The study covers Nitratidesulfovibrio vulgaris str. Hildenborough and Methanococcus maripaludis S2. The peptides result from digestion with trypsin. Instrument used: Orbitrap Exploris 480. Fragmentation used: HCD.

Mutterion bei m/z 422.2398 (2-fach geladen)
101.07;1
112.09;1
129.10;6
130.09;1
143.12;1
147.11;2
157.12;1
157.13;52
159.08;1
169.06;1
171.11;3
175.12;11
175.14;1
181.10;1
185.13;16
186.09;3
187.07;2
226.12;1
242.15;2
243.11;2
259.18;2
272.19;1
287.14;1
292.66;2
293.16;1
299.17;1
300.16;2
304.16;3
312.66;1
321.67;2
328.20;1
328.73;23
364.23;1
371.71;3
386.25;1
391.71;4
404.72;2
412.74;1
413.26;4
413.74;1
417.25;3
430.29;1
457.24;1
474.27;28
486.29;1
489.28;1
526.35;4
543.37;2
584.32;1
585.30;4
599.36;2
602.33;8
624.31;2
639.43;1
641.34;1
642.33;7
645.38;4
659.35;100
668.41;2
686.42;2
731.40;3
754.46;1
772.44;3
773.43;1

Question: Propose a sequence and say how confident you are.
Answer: ALGQGIER
Conf.: 99%

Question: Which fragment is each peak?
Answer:
659.35,y6
157.13,a2
474.27,y4
185.13,b2
175.12,y1
602.33,y5
642.33,y6-NH3
585.30,y5-NH3
772.44,y7
304.16,y2
186.09,internal GQ
171.11,internal LG
417.25,y3
300.16,internal GIE
243.11,internal GQG
242.15,b3
321.67,y6-NH3 2+
292.66,y5-H2O 2+
287.14,y2-NH3
101.07,immonium Q
112.09,immonium R-NH3
584.32,y5-H2O
641.34,y6-H2O
457.24,y4-NH3
143.12,internal LG-CO
299.17,internal LGQ

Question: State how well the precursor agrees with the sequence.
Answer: The calculated value is m/z 422.2378, and the resulting error is +4.8 ppm.

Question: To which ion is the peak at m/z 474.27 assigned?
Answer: Assignment for m/z 474.27: y4, i.e. the last 4 residues (GIER), charge 1+.